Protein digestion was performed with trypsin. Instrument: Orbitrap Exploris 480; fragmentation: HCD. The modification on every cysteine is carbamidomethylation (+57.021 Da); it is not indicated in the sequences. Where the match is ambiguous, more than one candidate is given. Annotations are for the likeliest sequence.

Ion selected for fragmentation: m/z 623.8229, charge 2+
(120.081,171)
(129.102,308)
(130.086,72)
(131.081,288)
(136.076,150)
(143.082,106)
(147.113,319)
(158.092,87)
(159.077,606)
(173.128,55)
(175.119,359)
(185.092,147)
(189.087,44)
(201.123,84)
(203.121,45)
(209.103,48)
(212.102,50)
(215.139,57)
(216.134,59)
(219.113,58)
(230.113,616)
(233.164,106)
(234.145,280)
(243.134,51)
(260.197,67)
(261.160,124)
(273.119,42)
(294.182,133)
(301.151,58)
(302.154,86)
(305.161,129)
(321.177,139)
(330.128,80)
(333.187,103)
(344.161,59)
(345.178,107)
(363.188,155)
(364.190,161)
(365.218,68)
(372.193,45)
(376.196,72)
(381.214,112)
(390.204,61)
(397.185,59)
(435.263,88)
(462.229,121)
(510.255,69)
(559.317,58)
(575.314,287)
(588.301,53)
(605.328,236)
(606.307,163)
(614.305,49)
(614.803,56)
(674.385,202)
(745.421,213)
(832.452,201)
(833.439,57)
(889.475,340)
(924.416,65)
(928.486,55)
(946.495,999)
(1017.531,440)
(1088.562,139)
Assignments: 175.12 -> y1 +R, 333.19 -> y3 +AS, 462.23 -> y4 +E, 575.31 -> y5 +I, 674.39 -> y6 +V, 745.42 -> y7 +A, 832.45 -> y8 +S, 889.48 -> y9 +G, 946.50 -> y10 +G, 1017.53 -> y11 +A, 1088.56 -> y12 +A, 159.08 -> b2 +SA, 230.11 -> b3 +A, 301.15 -> b4 +A, 158.09 -> y1-NH3, 928.49 -> y10-H2O, 212.10 -> b3-H2O, 397.19 -> b6-H2O, 131.08 -> a2, 143.08 -> AA internal, 215.14 -> IE-CO internal, 243.13 -> IE internal, 273.12 -> AGGS internal
Top hit: SAAAGGSAVIEASR (firm)
Formula: C50H87N17O20
Theoretical neutral mass: 1245.6313 Da
Precursor mass error: -0.1 ppm
Explained intensity: 55%